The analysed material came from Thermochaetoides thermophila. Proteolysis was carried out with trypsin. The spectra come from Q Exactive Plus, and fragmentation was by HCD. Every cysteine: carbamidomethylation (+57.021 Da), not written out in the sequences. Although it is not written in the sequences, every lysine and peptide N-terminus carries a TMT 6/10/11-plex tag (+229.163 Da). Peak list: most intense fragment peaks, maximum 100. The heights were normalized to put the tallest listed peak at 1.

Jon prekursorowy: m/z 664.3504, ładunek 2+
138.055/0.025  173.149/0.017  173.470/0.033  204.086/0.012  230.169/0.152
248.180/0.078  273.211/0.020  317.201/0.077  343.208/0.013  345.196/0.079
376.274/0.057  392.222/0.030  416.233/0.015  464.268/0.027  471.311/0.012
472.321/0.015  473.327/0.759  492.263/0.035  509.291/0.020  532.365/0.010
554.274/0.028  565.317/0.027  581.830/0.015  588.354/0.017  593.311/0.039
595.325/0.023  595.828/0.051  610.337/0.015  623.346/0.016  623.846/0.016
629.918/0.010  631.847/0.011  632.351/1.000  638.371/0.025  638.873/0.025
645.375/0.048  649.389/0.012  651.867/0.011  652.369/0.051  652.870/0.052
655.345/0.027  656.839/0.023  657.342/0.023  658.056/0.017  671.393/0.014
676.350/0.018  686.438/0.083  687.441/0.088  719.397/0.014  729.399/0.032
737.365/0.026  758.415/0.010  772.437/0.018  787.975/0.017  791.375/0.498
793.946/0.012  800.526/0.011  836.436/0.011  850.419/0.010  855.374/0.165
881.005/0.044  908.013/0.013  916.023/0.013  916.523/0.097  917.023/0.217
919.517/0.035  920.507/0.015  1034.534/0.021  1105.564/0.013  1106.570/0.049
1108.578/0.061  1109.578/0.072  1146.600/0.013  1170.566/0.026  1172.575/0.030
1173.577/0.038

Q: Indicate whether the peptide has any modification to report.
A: Yes, record oxidation on M4.

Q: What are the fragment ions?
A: 376.274 y1 +K, 473.327 y2 +P, 588.354 y3 +D, 836.436 y5 +TM[Oxidation], 345.196 b1 +D, 492.263 b2 +F, 593.311 b3 +T, 855.374 b5 +M[Oxidation]D, 671.393 y4-64, 772.437 y5-64, 676.350 b4-64, 791.375 b5-64, 317.201 a1, 464.268 a2, 565.317 a3, 632.351 precursor-64^2, 655.345 precursor-18^2, 230.169 cleaved tag

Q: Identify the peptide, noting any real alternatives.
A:
1. DFTM[Oxidation]DPK: 0.99

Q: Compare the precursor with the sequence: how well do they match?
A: The calculated value is m/z 664.3520, and the resulting error is -2.5 ppm.

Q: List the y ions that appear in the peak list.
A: y1, y2, y3 and y5.

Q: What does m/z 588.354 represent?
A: At m/z 588.354 the ion is y3, which denotes the last 3 residues (DPK), charge 1+.